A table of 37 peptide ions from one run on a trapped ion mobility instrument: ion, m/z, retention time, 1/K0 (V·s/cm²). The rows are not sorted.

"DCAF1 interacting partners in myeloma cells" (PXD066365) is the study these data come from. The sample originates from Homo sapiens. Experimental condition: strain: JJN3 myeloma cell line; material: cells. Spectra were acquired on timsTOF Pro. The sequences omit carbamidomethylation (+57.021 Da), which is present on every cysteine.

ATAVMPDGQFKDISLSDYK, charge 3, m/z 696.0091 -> 1/K0 0.884, RT 83.2 min
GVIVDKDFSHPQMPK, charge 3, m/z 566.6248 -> 1/K0 0.851, RT 57.9 min
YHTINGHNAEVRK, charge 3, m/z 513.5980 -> 1/K0 0.777, RT 11.2 min
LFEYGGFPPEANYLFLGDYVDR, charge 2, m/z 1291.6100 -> 1/K0 1.332, RT 112.6 min
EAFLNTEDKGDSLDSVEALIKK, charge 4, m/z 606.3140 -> 1/K0 0.892, RT 90.2 min
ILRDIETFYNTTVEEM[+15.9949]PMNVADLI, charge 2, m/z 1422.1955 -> 1/K0 1.393, RT 111.4 min
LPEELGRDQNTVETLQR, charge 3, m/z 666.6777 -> 1/K0 0.849, RT 62.3 min
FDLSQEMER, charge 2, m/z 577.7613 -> 1/K0 0.870, RT 66.3 min
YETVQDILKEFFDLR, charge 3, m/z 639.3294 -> 1/K0 0.892, RT 117.2 min
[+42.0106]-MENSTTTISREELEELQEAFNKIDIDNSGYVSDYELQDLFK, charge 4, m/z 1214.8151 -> 1/K0 1.206, RT 117.4 min
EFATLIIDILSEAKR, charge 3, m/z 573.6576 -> 1/K0 0.849, RT 112.2 min
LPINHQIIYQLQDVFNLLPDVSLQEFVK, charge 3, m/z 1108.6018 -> 1/K0 1.138, RT 118.7 min
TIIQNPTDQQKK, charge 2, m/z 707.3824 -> 1/K0 0.982, RT 35.2 min
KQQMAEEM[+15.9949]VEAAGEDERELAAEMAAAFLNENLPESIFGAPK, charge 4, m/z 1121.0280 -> 1/K0 1.256, RT 115.4 min
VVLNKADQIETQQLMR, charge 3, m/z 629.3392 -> 1/K0 0.818, RT 65.2 min
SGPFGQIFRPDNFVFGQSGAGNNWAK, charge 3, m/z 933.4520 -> 1/K0 0.978, RT 101.6 min
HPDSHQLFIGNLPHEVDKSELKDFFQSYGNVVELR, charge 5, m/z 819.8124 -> 1/K0 1.009, RT 103.0 min
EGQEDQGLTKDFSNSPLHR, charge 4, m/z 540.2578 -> 1/K0 0.798, RT 59.0 min
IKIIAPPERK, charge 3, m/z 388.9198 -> 1/K0 0.695, RT 37.6 min
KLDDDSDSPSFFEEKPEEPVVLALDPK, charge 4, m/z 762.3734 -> 1/K0 0.989, RT 95.2 min
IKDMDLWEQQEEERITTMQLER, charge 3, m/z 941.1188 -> 1/K0 1.007, RT 90.1 min
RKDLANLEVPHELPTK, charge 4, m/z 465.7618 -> 1/K0 0.814, RT 57.7 min
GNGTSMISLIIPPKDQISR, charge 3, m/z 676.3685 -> 1/K0 0.910, RT 89.3 min
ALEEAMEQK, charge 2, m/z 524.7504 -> 1/K0 0.835, RT 38.3 min
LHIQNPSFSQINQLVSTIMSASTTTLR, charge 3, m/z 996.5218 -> 1/K0 1.054, RT 115.0 min
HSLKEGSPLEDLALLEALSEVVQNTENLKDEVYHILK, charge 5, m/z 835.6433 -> 1/K0 1.049, RT 118.6 min
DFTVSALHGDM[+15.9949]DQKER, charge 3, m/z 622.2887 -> 1/K0 0.868, RT 49.0 min
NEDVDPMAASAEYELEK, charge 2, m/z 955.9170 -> 1/K0 1.114, RT 81.1 min
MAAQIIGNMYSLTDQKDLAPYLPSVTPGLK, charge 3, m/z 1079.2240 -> 1/K0 1.093, RT 106.9 min
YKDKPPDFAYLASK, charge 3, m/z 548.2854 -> 1/K0 0.789, RT 57.7 min
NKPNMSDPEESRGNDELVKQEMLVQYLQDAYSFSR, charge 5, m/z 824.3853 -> 1/K0 1.024, RT 100.3 min
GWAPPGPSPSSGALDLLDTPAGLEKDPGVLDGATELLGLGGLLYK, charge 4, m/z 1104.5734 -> 1/K0 1.232, RT 118.0 min
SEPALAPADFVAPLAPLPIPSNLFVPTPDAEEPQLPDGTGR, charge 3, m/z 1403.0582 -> 1/K0 1.211, RT 117.5 min
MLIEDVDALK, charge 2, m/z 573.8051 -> 1/K0 0.921, RT 81.4 min
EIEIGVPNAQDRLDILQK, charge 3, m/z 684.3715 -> 1/K0 0.868, RT 89.2 min
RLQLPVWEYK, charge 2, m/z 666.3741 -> 1/K0 0.951, RT 77.8 min
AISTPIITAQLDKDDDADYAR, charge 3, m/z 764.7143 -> 1/K0 0.918, RT 79.5 min